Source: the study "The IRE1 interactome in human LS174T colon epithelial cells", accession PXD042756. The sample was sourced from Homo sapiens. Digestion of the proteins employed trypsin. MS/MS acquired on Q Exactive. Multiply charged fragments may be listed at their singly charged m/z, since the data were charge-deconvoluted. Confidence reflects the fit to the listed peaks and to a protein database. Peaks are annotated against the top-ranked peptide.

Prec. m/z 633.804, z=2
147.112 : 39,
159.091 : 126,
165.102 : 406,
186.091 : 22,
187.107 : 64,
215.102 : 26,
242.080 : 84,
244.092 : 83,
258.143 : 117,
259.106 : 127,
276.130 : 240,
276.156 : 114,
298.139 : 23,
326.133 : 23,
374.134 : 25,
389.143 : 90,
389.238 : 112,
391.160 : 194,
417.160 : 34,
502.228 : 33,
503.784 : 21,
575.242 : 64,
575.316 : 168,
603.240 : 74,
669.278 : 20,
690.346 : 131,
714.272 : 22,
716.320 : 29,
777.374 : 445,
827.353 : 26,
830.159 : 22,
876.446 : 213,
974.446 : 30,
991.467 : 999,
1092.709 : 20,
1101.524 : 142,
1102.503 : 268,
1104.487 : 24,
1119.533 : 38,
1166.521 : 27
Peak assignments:
y1 +K 147.112
y2 +E 276.156
y3 +L 389.238
y4 +W 575.316
y5 +D 690.346
y6 +S 777.374
y7 +V 876.446
y9 +QD 1119.533
b2 +FQ 276.130
b3 +D 391.160
b8 991.467
y2-H2O 258.143
y8-NH3 974.446
y9-H2O 1101.524
b2-NH3 259.106
b3-NH3 374.134
internal VS 187.107
internal DV 215.102
internal QD 244.092
internal SDW 389.143
internal DVSD 417.160
internal SDWL 502.228
imm W 159.091
Best match: FQDVSDWLEK
Assignment confidence: 99%
Calculated monoisotopic mass: 1265.5928 Da; Explained intensity: 75%; Backbone bonds with an ion: 9 of 9; Source protein: Serine/threonine-protein kinase/endoribonuclease IRE2 (ERN2, Q76MJ5); Location: 791-800; Observed mass: 1265.593 Da